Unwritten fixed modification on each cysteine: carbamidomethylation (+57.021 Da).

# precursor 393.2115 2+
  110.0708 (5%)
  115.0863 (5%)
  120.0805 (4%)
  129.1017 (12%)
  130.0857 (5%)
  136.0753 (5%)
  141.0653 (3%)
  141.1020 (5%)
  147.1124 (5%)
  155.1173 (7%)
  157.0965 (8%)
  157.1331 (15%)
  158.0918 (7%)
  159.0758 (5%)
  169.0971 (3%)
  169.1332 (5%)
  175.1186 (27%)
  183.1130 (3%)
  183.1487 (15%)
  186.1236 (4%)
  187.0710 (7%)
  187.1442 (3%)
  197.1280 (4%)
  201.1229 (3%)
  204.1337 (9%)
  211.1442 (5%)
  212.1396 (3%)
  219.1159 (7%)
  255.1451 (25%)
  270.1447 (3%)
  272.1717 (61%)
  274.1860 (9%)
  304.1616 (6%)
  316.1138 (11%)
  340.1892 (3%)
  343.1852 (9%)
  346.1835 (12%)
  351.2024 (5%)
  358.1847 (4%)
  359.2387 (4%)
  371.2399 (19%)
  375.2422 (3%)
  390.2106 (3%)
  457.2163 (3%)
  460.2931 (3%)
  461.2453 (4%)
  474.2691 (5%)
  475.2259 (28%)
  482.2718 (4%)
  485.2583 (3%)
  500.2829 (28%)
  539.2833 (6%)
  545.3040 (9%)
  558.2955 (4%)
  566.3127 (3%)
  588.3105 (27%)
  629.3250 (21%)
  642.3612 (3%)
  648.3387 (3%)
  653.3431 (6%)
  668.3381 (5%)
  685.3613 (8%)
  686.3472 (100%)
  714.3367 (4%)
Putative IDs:
1) VGEEVPR - 99%
PTMs: none | Mass error: +0.7 ppm | Intensity explained: 53% | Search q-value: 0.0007 | Protein match: UvrABC system protein B (uvrB, P9WFC7) | Residues: 186-192 | Protein's organism: Mycobacterium tuberculosis
Assignments:
129.1017	a(2)
157.0965	b(2)
158.0918	y(1)-NH3
159.0758	internal GE-CO
175.1186	y(1)
187.0710	internal GE
255.1451	y(2)-NH3
272.1717	y(2)
316.1138	internal GEE
371.2399	y(3)
482.2718	y(4)-H2O
500.2829	y(4)
629.3250	y(5)
668.3381	y(6)-H2O
686.3472	y(6)
Looks chimeric with: VPLEGGGR (2+, m/z 392.72): b(2) 197.1280, y(4) 346.1835, y(5) 475.2259, y(6) 588.3105, y(7) 685.3613

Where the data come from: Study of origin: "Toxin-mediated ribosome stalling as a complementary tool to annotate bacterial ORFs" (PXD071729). The origin of the sample is Mycobacterium tuberculosis H37Rv. Protease used: trypsin. Note that the instrument was Orbitrap Eclipse.